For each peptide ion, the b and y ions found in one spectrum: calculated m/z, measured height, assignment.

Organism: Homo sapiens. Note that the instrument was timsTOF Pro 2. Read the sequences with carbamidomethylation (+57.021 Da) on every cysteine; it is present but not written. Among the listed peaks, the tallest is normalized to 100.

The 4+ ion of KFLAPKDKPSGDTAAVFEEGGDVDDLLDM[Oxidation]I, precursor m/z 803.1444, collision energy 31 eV
279.137/77(y(2)) 394.164/86(y(3)) 460.292/35(b(4)) 507.248/65(y(4)) 557.345/42(b(5)) 620.332/42(y(5)) 728.893/66(b(14)^2) 735.359/68(y(6))
764.412/35(b(15)^2) 800.466/41(b(7)) 813.946/100(b(16)^2) 850.386/45(y(7)) 887.480/76(b(17)^2) 928.561/9(b(8)) 949.455/22(y(8)) 952.002/75(b(18)^2)
1016.523/61(b(19)^2) 1064.482/40(y(9)) 1121.503/32(y(10)) 1131.058/62(b(22)^2) 1178.525/56(y(11)) 1180.592/68(b(23)^2) 1295.619/22(b(25)^2) 1307.567/40(y(12))
1352.161/28(b(26)^2) 1408.703/32(b(27)^2) 1436.610/29(y(13))

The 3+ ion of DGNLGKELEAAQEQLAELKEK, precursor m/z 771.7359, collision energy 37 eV
287.099/31(b(3)) 549.775/87(b(11)^2) 608.333/64(y(10)^2) 613.804/100(b(12)^2) 717.414/62(y(6)) 827.426/42(b(8)) 830.498/31(y(7)) 864.954/67(y(15)^2)
898.937/82(b(17)^2) 956.468/42(b(9)) 957.513/86(y(17)^2) 958.557/26(y(8)) 1027.505/48(b(10)) 1098.543/26(b(11)) 1286.695/31(y(11)) 1355.644/29(b(13))

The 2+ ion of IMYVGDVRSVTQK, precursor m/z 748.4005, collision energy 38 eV
245.132/47(b(2)) 408.195/59(b(3)) 562.320/76(y(5)) 564.285/47(b(5)) 679.312/40(b(6)) 817.489/35(y(7)) 989.537/52(y(9)) 1088.606/53(y(10))
1221.630/45(b(11)) 1251.669/83(y(11)) 1349.688/36(b(12)) 1382.710/100(y(12))

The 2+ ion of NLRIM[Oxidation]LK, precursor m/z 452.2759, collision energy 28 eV
260.197/61(y(2)) 384.235/92(b(3)) 497.319/68(b(4)) 520.316/59(y(4)) 644.355/100(b(5)) 676.417/50(y(5)) 757.439/25(b(6)) 789.502/27(y(6))

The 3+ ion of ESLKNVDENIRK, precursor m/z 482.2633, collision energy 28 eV
330.195/53(y(5)^2) 416.298/47(y(3)) 494.265/100(y(8)^2) 530.341/36(y(4)) 558.312/90(y(9)^2) 614.854/78(y(10)^2) 649.839/75(b(11)^2) 658.370/56(y(11)^2)
659.383/54(y(5)) 671.372/39(b(6)) 774.410/70(y(6)) 786.399/88(b(7)) 873.479/26(y(7)) 987.522/44(y(8))

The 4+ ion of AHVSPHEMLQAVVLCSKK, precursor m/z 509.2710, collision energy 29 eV
209.103/100(b(2)) 362.240/47(y(3)) 367.715/62(y(6)^2) 379.683/66(b(7)^2) 445.203/68(b(8)^2) 501.745/59(b(9)^2) 522.270/78(y(4)) 565.774/98(b(10)^2)
601.293/62(b(11)^2) 629.315/50(b(6)) 635.354/63(y(5)) 650.827/54(b(12)^2) 734.423/46(y(6)) 758.358/30(b(7)) 833.491/13(y(7)) 889.398/27(b(8))
904.528/13(y(8)) 1002.483/24(b(9)) 1032.587/30(y(9)) 1201.578/35(b(11)) 1300.647/35(b(12))

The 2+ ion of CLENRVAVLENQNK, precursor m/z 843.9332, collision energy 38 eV
503.257/26(y(4)) 632.300/23(y(5)) 673.309/21(b(5)) 745.384/25(y(6)) 772.377/33(b(6)) 843.414/100(b(7)) 844.452/99(y(7)) 942.483/14(b(8))
1014.558/26(y(9)) 1055.567/16(b(9)) 1184.609/35(b(10)) 1284.702/34(y(11)) 1298.652/29(b(11)) 1540.754/15(b(13))

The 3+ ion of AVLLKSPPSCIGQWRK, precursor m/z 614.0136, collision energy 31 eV
284.197/29(b(3)) 303.214/44(y(2)) 337.690/29(y(5)^2) 397.281/43(b(4)) 447.276/39(b(9)^2) 474.248/36(y(7)^2) 489.293/35(y(3)) 525.376/28(b(5))
527.292/45(b(10)^2) 566.290/20(y(9)^2) 612.344/52(b(12)^2) 612.408/30(b(6)) 614.816/75(y(10)^2) 617.352/44(y(4)) 658.332/100(y(11)^2) 674.373/64(y(5))
676.374/20(b(13)^2) 709.461/27(b(7)) 722.380/73(y(12)^2) 778.922/63(y(13)^2) 787.457/37(y(6)) 835.464/39(y(14)^2) 884.998/29(y(15)^2) 893.545/18(b(9))
947.488/39(y(7)) 1034.520/42(y(8)) 1053.576/9(b(10)) 1131.573/38(y(9)) 1228.625/25(y(10)) 1315.658/19(y(11))

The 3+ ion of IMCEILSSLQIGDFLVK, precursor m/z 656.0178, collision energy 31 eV
359.265/52(y(3)) 506.334/67(y(4)) 534.205/58(b(4)) 621.361/13(y(5)) 647.289/100(b(5)) 678.382/86(y(6)) 760.373/22(b(6)) 791.466/60(y(7))
847.405/21(b(7)) 919.525/49(y(8)) 1032.609/55(y(9)) 1047.521/44(b(9)) 1119.641/66(y(10)) 1175.580/22(b(10)) 1206.673/38(y(11))

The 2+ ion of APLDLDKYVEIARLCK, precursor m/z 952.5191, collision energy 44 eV
307.143/83(y(2)) 397.208/50(b(4)) 510.292/77(b(5)) 625.319/80(b(6)) 647.366/44(y(5)) 753.414/100(b(7)) 760.450/72(y(6)) 889.492/18(y(7))
916.477/41(b(8)) 988.561/45(y(8)) 1015.546/58(b(9)) 1144.589/39(b(10)) 1151.624/15(y(9)) 1279.719/31(y(10)) 1328.710/81(b(12)) 1484.811/21(b(13))

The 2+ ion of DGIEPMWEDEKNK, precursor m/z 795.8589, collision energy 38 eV
286.140/100(b(3)) 415.182/98(b(4)) 762.363/83(y(6)) 948.442/48(y(7)) 1176.535/56(y(9)) 1305.578/43(y(10))

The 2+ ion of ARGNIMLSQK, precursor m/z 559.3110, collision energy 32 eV
362.203/59(y(3)) 512.294/100(b(5)) 606.328/45(y(5)) 756.419/72(b(7)) 843.451/75(b(8)) 971.509/43(b(9))

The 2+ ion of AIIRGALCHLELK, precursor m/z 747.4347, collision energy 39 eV
260.197/41(y(2)) 389.239/100(y(3)) 454.314/49(b(4)) 511.335/64(b(5)) 582.372/21(b(6)) 695.456/39(b(7)) 799.413/30(y(6)) 855.487/63(b(8))
992.546/72(b(9)) 1040.556/39(y(9)) 1309.741/39(y(11))